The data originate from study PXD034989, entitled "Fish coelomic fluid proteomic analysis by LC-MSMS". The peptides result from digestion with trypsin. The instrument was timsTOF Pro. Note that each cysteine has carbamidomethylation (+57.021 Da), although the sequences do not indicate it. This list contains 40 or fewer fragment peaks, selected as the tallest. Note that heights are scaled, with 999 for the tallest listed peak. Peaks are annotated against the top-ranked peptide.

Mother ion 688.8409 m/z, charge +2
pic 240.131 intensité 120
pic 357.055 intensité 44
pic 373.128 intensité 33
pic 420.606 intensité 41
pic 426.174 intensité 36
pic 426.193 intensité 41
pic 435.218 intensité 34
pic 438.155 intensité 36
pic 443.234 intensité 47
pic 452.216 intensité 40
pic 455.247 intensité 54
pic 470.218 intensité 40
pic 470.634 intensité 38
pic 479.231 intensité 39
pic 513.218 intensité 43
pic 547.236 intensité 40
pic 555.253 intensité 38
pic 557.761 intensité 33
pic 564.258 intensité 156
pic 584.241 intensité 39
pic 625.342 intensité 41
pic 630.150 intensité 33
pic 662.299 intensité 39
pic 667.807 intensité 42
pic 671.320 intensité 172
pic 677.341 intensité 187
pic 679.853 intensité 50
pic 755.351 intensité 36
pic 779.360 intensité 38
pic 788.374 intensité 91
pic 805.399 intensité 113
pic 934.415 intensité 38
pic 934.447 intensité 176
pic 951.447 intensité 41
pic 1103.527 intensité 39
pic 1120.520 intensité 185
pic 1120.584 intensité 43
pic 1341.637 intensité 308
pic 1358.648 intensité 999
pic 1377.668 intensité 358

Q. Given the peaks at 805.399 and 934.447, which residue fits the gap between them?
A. They sit 129.048 apart, and that matches glutamate (E) (residue mass 129.043).

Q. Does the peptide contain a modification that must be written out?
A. No.

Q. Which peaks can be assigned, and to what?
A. {"435.218": "y4", "564.258": "y5 +E", "677.341": "y6 +I", "805.399": "y7 +Q", "934.447": "y8 +E", "1120.520": "y9 +W", "443.234": "b3 +QKW", "547.236": "y5-NH3", "788.374": "y7-NH3", "240.131": "b2-NH3", "555.253": "b4-NH3"}

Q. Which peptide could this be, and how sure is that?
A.
1) QKWEQIESNSK 99%

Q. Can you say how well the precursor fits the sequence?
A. -4.3 ppm, based on a calculated m/z of 688.8439.